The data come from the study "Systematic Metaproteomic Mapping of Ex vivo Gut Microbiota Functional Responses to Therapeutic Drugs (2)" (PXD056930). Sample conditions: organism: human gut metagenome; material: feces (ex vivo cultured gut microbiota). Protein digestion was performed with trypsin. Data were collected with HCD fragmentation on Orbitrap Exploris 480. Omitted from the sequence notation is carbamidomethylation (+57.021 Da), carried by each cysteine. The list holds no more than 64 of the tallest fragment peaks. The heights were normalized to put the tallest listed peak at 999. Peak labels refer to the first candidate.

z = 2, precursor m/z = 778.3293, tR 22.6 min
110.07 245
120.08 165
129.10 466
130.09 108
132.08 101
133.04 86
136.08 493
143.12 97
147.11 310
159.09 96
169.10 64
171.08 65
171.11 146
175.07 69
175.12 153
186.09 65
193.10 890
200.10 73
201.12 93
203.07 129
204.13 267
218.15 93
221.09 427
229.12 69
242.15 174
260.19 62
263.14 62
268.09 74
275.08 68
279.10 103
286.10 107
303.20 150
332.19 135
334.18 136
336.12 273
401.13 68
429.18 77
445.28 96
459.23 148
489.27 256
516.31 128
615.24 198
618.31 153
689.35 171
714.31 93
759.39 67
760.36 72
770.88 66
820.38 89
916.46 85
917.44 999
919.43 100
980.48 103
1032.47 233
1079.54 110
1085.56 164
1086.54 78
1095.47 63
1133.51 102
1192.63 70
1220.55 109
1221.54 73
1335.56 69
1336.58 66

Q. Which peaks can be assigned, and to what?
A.
917.44	y9
193.10	a2
136.08	Y immonium
129.10	y1-H2O
221.09	b2
147.11	y1
336.12	b3
204.13	y2
489.27	y5
1032.47	y10
615.24	internal PMAEGE
689.35	y7
618.31	y6
303.20	y3
459.23	y9 2+
203.07	internal DS
1220.55	y12
130.09	y1-NH3
279.10	internal YD
1133.51	y11
201.12	internal EV-CO
820.38	y8
429.18	internal PMAE
175.07	internal DS-CO
229.12	internal EV
1335.56	y13

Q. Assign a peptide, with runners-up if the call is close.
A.
1. GYDSTDPMAEGEVGK (confidence 0.99)

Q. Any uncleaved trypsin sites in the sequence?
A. No missed sites.

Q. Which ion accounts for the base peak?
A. Ion: y9. m/z: 917.44. Corresponds to the last 9 residues (PMAEGEVGK), charge 1+.

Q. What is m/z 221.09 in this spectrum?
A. That's b2 at m/z 221.09, in other words the first 2 residues (GY), charge 1+.

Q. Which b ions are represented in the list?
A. b2 and b3.